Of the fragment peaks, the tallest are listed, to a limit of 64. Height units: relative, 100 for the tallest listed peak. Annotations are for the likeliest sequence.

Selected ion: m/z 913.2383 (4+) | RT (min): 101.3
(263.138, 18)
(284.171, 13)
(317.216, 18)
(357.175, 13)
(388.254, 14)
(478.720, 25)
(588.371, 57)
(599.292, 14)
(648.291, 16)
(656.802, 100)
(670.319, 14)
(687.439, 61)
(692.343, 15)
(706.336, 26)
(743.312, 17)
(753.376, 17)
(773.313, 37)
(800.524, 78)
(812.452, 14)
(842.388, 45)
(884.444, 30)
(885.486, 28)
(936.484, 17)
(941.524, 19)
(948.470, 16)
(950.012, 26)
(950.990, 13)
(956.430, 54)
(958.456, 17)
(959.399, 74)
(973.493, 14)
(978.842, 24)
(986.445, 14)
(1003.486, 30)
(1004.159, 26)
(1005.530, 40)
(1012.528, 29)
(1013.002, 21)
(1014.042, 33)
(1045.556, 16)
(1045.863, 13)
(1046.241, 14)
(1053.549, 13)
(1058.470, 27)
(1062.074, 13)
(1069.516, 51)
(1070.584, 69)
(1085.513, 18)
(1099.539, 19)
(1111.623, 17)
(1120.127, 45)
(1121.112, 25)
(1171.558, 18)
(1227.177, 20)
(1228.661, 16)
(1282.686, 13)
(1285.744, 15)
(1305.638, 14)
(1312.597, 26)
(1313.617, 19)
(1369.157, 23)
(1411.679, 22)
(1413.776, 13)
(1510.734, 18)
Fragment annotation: 317.216 = y(3) | 388.254 = y(4) | 588.371 = y(6) | 687.439 = y(7) | 800.524 = y(8) | 1285.744 = y(12) | 950.012 = y(17)(2+) | 1014.042 = y(18)(2+) | 1070.584 = y(19)(2+) | 1120.127 = y(20)(2+) | 1227.177 = y(22)(2+) | 743.312 = b(6) | 842.388 = b(7) | 956.430 = b(8) | 478.720 = b(8)(2+) | 1069.516 = b(9) | 599.292 = b(10)(2+) | 1312.597 = b(11) | 656.802 = b(11)(2+) | 1411.679 = b(12) | 706.336 = b(12)(2+) | 1510.734 = b(13) | 1369.157 = b(23)(2+) | 1005.530 = y(18)-NH3(2+) | 1062.074 = y(19)-NH3(2+) | 1111.623 = y(20)-NH3(2+) | 1282.686 = y(23)-NH3(2+) | 648.291 = b(11)-NH3(2+) | 357.175 = int. IQD
Potential peptides:
- VMDM[+15.9949]HLVNIQDVVLQENLEKEDQILVSLAGLK: 55%
- VM[+15.9949]DMHLVNIQDVVLQENLEKEDQILVSLAGLK: 45%
These differ only in where the modification sits.
Species: Mus musculus | Precursor neutral mass: 3648.924 Da

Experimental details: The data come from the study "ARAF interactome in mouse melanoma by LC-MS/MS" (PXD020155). Species sampled: Mus musculus. Sample conditions: strain: NRAS-mutated mouse melanoma cells; material: cultured melanoma cells; medium: HAM F-12 with 10% fetal bovine serum; extract: anti-ARAF immunoprecipitation, on-bead tryptic digest. Peptides were produced with trypsin as the protease. The mass spectrometer used was Q Exactive HF-X, with HCD as the fragmentation method.